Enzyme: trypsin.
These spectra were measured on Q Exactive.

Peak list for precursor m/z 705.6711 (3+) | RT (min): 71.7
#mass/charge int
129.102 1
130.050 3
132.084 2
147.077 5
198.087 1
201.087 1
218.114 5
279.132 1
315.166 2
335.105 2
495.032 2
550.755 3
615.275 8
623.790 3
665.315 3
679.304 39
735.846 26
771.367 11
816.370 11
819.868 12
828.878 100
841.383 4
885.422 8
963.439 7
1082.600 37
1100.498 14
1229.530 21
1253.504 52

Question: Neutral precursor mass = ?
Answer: The calculation (m/z − 1.00728) × 3 returns 2113.991 Da.

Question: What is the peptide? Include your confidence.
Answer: KLEGDASDFHEQIADLQAQ - high, 99%

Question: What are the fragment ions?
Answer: b_15^2 at 828.878; b_12^2 at 679.304; b_13^2 at 735.846; b_10 at 1100.498; b_15-18^2 at 819.868; b_8 at 816.370; b_14^2 at 771.367; b_11^2 at 615.275; b_16^2 at 885.422; b_9 at 963.439; y_2 at 218.114; y_1 at 147.077; b_10^2 at 550.755; y_1-17 at 130.050; y_2-17 at 201.087

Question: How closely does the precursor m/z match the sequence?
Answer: Taking 705.6712 as the calculated m/z, the error equals -0.1 ppm.

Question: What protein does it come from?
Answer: Myosin-11 (MYH11, P35749), residues 1059 to 1077.

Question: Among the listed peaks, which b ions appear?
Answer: b8, b9, b10, b11, b12, b13, b14, b15 and b16.